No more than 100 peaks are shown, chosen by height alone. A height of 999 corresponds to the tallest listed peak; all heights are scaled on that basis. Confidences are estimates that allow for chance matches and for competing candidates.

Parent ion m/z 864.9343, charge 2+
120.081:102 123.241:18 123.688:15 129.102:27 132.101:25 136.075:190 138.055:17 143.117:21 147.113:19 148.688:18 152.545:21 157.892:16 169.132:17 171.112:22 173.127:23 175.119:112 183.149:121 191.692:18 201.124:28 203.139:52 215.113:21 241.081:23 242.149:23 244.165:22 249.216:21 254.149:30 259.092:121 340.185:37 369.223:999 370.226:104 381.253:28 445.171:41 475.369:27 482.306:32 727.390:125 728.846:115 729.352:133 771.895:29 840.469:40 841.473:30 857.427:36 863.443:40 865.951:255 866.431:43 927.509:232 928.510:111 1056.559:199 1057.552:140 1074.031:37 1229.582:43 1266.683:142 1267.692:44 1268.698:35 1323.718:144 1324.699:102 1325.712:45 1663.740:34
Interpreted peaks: y1 +R 175.119, y3 +PP 369.223, y4 +I 482.306, y6 +NM 727.390, y7 +I 840.469, y8 +S 927.509, y9 +E 1056.559, y11 +PI 1266.683, y12 +G 1323.718, b2 +EE 259.092, b2-H2O 241.081, b4-H2O 445.171, int. SI-CO 173.127, int. SI 201.124, int. PIE 340.185, immonium F 120.081, y3+i 370.226, y7+i 841.473, y8+i 928.510, y11+i 1267.692, y11+2i 1268.698
Top candidate: EEFGPIESINMIPPR
Chance of being right: 99%
Formula: C77H121N19O24S | Calculated monoisotopic mass: 1727.8553 Da | Error: -0.7 ppm | Explained intensity: 60% | Bonds covered: 10 of 14 | Protein match: SR-related and CTD-associated factor 4 (SCAF4, O95104) | Residues: 529-543 | Species: Homo sapiens | Residues whose order the peaks leave open: P5-I6, N10-M11

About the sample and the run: This sample is of Homo sapiens origin. Sample conditions: strain: K562; treatment: none (nuclear proteome); extract: nuclear extract, FASP digest; method: label-free, SAX fractionation; fraction: SAX pH 6. The experiment used HCD for fragmentation.